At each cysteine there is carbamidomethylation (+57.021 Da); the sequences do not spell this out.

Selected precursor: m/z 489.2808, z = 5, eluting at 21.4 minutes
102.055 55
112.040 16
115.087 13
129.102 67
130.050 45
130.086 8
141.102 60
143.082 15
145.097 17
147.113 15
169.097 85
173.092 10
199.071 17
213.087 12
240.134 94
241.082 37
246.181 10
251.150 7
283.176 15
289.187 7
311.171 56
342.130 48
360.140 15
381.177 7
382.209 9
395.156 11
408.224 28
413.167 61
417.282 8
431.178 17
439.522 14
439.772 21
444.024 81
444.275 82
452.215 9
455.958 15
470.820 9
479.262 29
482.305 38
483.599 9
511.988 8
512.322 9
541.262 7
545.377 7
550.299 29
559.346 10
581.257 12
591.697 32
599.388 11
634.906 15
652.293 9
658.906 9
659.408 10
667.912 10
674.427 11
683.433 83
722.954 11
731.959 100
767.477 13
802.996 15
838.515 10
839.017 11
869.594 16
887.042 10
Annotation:
ion	m/z
a1	102.055
AA-CO internal	115.087
y1-H2O	129.102
b1	130.050
y1-NH3	130.086
AP-CO internal	141.102
AA internal	143.082
y3++	145.097
y1	147.113
AP internal	169.097
TA internal	173.092
APA internal	240.134
b2-H2O	241.082
y3	289.187
APAA internal	311.171
b3-H2O	342.130
b3	360.140
PAAPA internal	408.224
b4-H2O	413.167
y4	417.282
b4	431.178
y13+++	455.958
y9++	470.820
PAAPAA internal	479.262
y15+++	511.988
y15+++ 13C	512.322
y5	545.377
y17+++	559.346
b6-H2O	581.257
y18+++	591.697
y11++	599.388
y12++	634.906
b7-H2O	652.293
y13-H2O++	674.427
y13++	683.433
y14-H2O++	722.954
y14++	731.959
y15++	767.477
y16++	802.996
y17++	838.515
y17++ 13C	839.017
y8	869.594
y18++	887.042
Best candidate: [+42.0106]-SETAPAAPAAAPPAEKAPVKKKAAK 99%
Monoisotopic mass: 2441.3642 Da | Bond coverage: 17 of 24 | Measured neutral mass: 2441.368 Da | Order taken from the database: E2-T3, P5-A7, E15-K16, P18-K20

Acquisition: Biological source: Homo sapiens. Proteins were cut into peptides with trypsin. Spectra were acquired by HCD fragmentation.